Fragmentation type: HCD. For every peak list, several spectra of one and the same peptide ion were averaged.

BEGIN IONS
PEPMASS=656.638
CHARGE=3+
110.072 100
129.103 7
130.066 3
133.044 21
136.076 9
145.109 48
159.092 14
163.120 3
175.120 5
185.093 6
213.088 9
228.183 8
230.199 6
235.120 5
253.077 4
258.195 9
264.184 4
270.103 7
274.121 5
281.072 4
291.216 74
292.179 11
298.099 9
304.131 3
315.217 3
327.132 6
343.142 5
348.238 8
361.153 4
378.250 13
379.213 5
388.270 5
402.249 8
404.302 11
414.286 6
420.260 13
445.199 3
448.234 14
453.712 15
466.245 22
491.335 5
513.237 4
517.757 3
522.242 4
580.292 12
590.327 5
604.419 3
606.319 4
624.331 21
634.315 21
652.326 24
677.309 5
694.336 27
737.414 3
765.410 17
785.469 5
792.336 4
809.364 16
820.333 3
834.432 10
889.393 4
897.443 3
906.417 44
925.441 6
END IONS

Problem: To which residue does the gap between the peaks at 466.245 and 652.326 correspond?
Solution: Peak-to-peak difference 186.081; matches tryptophan (W), residue mass 186.079.

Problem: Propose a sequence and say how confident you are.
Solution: [+144.1021]-FSSWIC[+57.0215]HPDNC[+57.0215]EK[+144.1021]
Posterior probability: 99%
Also possible: none

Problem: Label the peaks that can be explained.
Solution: 110.072 = Imm-H, 291.216 = y1, 145.109 = whole tag, 906.417 = y6, 694.336 = y4, 652.326 = b4, 466.245 = b3, 634.315 = b4-H2O, 624.331 = a4, 133.044 = Imm-C(cam), 765.410 = b5, 809.364 = y5, 453.712 = y6++, 159.092 = Imm-W, 448.234 = b3-H2O, 420.260 = y2, 580.292 = y3, 292.179 = b1, 298.099 = internal C[+57.0215]H, 213.088 = internal PD, 402.249 = y2-H2O, 270.103 = internal C[+57.0215]H-CO, 327.132 = internal PDN, 925.441 = b6, 185.093 = internal PD-CO, 677.309 = y4-NH3, 274.121 = internal SW, 235.120 = internal HP, 379.213 = b2, 343.142 = internal SSW-H2O, 513.237 = y7-H2O++, 264.184 = a1, 522.242 = y7++, 792.336 = y5-NH3, 361.153 = internal SSW, 889.393 = y6-NH3, 445.199 = y6-NH3++, 897.443 = a6, 737.414 = a5

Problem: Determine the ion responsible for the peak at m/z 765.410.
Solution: m/z: 765.410 | Ion: b5 | Description: the first 5 residues (FSSWI), charge 1+

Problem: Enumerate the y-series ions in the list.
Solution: y1, y2, y3, y4, y5, y6 and y7.

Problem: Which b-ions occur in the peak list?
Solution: b1, b2, b3, b4, b5 and b6.